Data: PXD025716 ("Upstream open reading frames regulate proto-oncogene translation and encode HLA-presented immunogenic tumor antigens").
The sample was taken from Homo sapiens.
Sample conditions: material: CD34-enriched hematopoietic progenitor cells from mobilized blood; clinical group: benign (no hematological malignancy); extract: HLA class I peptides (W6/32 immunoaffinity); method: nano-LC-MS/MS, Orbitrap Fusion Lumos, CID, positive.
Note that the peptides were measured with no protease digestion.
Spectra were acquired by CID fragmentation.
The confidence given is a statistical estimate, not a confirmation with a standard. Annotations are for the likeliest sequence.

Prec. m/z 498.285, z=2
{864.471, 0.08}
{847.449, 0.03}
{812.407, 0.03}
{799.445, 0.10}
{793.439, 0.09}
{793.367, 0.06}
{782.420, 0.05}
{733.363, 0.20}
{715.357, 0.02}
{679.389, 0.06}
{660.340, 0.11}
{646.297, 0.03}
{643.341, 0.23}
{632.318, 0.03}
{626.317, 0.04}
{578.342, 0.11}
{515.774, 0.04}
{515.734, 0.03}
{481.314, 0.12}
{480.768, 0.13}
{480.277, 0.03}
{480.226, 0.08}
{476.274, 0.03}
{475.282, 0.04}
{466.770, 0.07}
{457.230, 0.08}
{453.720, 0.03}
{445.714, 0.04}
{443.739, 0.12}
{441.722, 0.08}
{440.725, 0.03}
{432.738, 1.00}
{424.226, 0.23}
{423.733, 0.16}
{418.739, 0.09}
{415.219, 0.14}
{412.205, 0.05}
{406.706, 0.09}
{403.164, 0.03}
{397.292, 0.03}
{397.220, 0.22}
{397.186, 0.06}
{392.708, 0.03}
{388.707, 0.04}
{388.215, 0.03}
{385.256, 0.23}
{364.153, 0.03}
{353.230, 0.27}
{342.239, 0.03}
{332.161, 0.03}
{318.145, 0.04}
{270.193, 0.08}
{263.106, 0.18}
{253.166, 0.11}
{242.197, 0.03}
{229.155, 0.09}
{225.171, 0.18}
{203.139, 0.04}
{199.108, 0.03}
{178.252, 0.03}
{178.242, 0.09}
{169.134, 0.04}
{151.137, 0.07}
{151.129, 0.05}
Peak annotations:
203.139 → y2+
643.341 → y6+
799.445 → y7+
353.230 → b3+
578.342 → b5+
679.389 → b6+
793.439 → b7+
397.220 → b7++
864.471 → b8+
432.738 → b8++
626.317 → y6-NH3+
782.420 → y7-NH3+
388.215 → b7-H2O++
388.707 → b7-NH3++
847.449 → b8-NH3+
423.733 → b8-H2O++
424.226 → b8-NH3++
169.134 → a2+
Sequences that fit:
1. PVRPQTNAL, probability 99%
Modifications: none; Calculated monoisotopic mass: 994.5560 Da; Share of listed intensity explained: 46%; Protein: Clathrin interactor 1 (CLINT1, Q14677); Location: 536-544; Protein's organism: Homo sapiens; Residues the ladder does not order: P1-V2, P4-Q5